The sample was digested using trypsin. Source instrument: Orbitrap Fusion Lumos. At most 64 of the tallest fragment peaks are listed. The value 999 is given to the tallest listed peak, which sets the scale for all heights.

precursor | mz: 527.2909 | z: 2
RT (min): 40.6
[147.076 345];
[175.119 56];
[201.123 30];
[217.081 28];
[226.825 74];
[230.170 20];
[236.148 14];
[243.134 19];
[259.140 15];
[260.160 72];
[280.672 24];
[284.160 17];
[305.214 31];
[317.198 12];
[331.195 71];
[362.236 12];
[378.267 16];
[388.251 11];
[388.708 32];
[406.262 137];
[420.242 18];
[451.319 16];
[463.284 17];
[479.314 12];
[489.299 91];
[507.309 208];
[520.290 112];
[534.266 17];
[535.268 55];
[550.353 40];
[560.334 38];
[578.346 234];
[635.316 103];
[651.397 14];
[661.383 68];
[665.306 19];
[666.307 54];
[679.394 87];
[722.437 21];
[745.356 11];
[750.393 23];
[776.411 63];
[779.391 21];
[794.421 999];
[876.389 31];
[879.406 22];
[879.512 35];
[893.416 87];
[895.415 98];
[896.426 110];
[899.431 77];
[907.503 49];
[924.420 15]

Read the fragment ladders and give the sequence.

With m/z 527.2909 and charge 2+, the precursor has a neutral mass of 1052.567 Da.

The b series goes from the N-terminus, and its starting value is a proton (1.007):
b1 406.262: +405.255 = T with the terminal +304.21
b2 507.309: +101.047 = T
b3 578.346: +71.037 = A
b4 679.394: +101.048 = T
b5 794.421: +115.027 = D
b6 907.503: +113.082 = L/I
Difference between MH+ less water and the last b ion: 128.06 = Q

Peptide match [+304.2071]-TTATDLQ; calc. mass 1052.567 Da. These steps cannot tell L from I.

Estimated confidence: 99%
Annotation: 147.076 (y1), 217.081 (internal TD), 243.134 (y2-NH3), 260.160 (y2), 305.214 (cleaved tag), 378.267 (a1), 406.262 (b1), 479.314 (a2), 489.299 (b2-H2O), 507.309 (b2), 550.353 (a3), 560.334 (b3-H2O), 578.346 (b3), 651.397 (a4), 661.383 (b4-H2O), 679.394 (b4), 776.411 (b5-H2O), 794.421 (b5), 879.512 (a6), 907.503 (b6)